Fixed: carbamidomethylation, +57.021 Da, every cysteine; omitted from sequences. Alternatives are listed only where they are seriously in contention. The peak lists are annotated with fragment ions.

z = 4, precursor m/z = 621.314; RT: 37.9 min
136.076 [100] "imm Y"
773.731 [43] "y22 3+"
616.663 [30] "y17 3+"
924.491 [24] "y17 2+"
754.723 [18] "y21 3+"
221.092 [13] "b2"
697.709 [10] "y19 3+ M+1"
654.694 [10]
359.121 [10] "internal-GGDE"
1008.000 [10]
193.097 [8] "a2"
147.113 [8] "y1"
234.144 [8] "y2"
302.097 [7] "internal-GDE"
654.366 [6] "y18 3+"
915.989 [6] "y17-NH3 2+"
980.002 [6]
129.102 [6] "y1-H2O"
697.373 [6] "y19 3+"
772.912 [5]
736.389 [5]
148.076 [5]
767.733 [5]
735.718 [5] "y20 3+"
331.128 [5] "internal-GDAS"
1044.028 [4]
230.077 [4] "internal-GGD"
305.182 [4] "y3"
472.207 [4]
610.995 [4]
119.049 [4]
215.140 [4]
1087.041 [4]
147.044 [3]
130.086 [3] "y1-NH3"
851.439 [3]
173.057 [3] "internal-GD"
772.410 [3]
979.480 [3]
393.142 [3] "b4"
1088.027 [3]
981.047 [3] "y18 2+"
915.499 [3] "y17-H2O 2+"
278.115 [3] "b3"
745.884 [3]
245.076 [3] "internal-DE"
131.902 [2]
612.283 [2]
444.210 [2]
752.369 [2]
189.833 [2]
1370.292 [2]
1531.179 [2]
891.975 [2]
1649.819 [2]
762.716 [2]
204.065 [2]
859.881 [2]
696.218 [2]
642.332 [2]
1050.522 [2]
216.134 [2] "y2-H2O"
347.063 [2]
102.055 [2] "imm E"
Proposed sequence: YGGDEIPFSPYRVRAVPTGDASK (0.90)
Elemental formula: C111H168N30O35 | Calculated mass: 2481.2288 Da | Explained intensity: 74% | Bond coverage: 9 of 22 | Precursor neutral mass: 2481.227 Da

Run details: Sample: Homo sapiens. Digestion: trypsin. Fragmented using HCD.